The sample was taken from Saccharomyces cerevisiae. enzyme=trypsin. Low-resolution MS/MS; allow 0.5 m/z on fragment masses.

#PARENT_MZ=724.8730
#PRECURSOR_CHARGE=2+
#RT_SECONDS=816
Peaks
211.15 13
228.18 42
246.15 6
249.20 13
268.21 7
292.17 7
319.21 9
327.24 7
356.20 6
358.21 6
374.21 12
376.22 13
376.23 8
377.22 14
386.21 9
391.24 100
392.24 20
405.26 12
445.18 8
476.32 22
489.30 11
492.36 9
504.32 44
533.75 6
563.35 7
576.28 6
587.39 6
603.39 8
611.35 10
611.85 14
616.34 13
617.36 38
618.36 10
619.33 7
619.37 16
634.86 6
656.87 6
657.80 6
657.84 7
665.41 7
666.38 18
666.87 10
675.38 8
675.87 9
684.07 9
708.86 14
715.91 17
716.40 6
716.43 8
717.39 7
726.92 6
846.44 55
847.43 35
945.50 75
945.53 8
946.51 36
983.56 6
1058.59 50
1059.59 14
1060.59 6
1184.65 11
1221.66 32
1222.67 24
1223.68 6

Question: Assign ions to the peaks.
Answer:
* 319.21 = y3
* 376.22 = y4
* 489.30 = y5
* 617.36 = y6
* 846.44 = y8
* 945.50 = y9
* 1058.59 = y10
* 1221.66 = y11
* 611.35 = y11^2
* 675.38 = y12^2
* 228.18 = b2
* 391.24 = b3
* 504.32 = b4
* 603.39 = b5
* 717.39 = b6
* 358.21 = y4-H2O
* 666.38 = y12-H2O^2
* 211.15 = b2-NH3
* 374.21 = b3-NH3
* 476.32 = a4
* 715.91 = precursor-H2O^2
* 392.24 = b3+i
* 618.36 = y6+i
* 847.43 = y8+i
* 1059.59 = y10+i
* 1222.67 = y11+i

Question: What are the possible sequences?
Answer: VQYIVNDQIGGDK
Reliability: 99%

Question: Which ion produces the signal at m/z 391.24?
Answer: Ion b3 is the peak at m/z 391.24: the first 3 residues (VQY), charge 1+.

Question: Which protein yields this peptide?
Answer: Protein DOP1 (DOP1, Q03921), residues 1351 to 1363.

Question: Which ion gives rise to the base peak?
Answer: The annotation at m/z 391.24 is b3, which stands for the first 3 residues (VQY), charge 1+.

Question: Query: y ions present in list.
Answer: y3, y4, y5, y6, y8, y9, y10, y11 and y12.